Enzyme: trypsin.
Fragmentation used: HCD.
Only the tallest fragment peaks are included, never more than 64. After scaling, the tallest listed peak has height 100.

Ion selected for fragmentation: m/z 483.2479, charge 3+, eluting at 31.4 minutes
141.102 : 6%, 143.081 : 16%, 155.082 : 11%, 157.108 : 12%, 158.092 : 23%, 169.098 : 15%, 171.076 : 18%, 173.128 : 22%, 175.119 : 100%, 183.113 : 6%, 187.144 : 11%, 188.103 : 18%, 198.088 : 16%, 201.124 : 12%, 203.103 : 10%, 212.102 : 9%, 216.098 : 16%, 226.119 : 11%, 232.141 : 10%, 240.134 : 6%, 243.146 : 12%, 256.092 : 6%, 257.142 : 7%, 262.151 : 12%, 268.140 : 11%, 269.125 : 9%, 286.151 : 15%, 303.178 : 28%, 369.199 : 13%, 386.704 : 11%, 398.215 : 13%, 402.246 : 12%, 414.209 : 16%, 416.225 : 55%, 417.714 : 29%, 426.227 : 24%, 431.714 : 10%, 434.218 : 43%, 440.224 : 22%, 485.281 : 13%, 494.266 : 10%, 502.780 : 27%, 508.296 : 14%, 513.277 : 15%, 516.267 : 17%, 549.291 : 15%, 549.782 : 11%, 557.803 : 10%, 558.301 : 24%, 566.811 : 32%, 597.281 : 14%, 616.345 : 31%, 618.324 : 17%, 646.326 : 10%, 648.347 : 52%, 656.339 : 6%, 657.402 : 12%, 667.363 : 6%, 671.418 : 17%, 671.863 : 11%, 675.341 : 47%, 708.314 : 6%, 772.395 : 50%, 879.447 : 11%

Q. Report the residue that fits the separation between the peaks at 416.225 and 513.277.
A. The residue mass of proline (P) is 97.053, which matches the gap of 97.052.

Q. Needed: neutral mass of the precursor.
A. In daltons, 1446.722, from (m/z − 1.00728) × 3.

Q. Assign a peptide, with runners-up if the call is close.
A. {"ARTSPYPGSEVQR": "99%"}

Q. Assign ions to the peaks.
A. y1 at 175.119, b4 at 416.225, y7 at 772.395, y6 at 675.341, y2 at 303.178, y1-NH3 at 158.092, y5 at 618.324, y2-NH3 at 286.151, b5 at 513.277, b4-H2O at 398.215, a5 at 485.281, y1-H2O at 157.108, y3 at 402.246, y7^2 at 386.704, b5^2 at 257.142

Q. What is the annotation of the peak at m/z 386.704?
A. The identity of the m/z 386.704 peak is y7^2: the last 7 residues (PGSEVQR), charge 2+.